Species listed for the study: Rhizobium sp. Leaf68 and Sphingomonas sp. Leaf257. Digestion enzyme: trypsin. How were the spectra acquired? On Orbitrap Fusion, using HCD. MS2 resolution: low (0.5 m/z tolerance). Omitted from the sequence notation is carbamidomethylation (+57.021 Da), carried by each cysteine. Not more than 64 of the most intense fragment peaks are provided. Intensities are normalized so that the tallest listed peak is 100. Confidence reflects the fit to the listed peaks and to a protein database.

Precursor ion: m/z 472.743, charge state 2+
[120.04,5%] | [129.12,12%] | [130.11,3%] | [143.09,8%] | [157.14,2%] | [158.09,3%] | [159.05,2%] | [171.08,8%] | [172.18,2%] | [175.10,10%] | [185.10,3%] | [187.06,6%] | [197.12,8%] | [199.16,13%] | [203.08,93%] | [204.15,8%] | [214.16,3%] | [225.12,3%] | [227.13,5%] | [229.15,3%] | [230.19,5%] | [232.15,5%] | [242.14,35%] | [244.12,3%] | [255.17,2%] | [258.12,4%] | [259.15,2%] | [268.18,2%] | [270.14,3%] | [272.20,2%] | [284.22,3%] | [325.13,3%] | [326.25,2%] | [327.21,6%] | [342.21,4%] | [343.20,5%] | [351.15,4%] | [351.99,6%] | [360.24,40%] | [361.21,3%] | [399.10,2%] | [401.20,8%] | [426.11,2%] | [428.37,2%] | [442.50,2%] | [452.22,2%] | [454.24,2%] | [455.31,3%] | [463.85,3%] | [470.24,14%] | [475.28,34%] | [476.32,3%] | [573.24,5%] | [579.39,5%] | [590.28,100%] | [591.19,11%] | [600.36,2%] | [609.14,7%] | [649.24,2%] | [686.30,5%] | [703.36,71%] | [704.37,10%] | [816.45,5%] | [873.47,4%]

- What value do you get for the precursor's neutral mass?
  The value is 943.471 Da, the product of (m/z − 1.00728) and 2.

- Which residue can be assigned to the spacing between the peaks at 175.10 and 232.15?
  The residue mass of glycine (G) is 57.02, which matches the gap of 57.05.

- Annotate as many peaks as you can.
  b2 129.12; y1-H2O 157.14; y1-NH3 158.09; y1 175.10; y2 232.15; b3 242.14; y3-H2O 342.21; y3 360.24; y3 iso1 361.21; b5-H2O 452.22; b5 470.24; y4 475.28; y4 iso1 476.32; y5-NH3 573.24; y5 590.28; y5 iso1 591.19; y6-NH3 686.30; y6 703.36; y6 iso1 704.37; y7 816.45; y8 873.47

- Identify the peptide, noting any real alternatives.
  AGLLDDQGR - confident, 99%

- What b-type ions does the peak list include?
  b2, b3 and b5.